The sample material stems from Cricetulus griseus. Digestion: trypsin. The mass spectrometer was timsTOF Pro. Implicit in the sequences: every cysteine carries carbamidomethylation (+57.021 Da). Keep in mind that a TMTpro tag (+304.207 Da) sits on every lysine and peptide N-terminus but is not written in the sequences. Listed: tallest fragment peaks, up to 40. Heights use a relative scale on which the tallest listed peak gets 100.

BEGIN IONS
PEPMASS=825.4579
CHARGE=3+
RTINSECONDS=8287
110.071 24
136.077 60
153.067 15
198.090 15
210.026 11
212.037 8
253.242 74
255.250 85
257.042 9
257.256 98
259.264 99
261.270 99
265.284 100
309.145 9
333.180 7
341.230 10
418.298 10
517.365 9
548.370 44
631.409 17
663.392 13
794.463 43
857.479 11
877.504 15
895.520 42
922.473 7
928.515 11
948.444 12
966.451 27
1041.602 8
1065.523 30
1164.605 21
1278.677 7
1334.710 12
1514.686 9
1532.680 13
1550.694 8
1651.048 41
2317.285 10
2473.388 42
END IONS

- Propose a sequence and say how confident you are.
  CVDDTAVVLGVLAGHDPK (very high, 99%)

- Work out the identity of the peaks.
  548.370 y2
663.392 y3
857.479 y5
928.515 y6
1041.602 y7
966.451 b6
1065.523 b7
1164.605 b8
1334.710 b10
948.444 b6-H2O
110.071 imm. H